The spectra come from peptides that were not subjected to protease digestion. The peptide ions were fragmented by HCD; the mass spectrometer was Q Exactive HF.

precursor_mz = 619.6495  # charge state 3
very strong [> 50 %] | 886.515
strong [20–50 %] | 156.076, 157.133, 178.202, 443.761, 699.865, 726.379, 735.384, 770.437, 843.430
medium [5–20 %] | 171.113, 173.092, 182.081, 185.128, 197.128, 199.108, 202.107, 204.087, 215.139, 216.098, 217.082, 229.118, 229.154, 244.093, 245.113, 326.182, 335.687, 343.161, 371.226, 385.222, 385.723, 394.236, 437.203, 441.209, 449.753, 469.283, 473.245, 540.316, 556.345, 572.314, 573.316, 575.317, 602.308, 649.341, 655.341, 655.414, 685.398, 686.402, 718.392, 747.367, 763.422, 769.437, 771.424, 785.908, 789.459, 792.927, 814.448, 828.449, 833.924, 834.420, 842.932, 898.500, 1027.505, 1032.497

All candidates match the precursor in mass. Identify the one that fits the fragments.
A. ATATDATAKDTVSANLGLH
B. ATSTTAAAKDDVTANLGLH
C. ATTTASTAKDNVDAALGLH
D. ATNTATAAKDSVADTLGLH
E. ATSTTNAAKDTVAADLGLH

D, namely ATNTATAAKDSVADTLGLH. Totals of matched b and y ions: 4 for A, 4 for B, 4 for C, 13 for D and 4 for E.

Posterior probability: 0.99
Peaks accounted for: 156.076 -> y1, 173.092 -> b2, 326.182 -> y3, 441.209 -> b5-H2O, 540.316 -> y5, 649.341 -> y13^2+, 655.341 -> y6, 699.865 -> y14^2+, 726.379 -> y7, 735.384 -> y15^2+, 785.908 -> y16^2+, 833.924 -> y17-H2O^2+, 834.420 -> y17-NH3^2+, 842.932 -> y17^2+, 843.430 -> y17^2+ iso1, 1027.505 -> y10, 1032.497 -> b11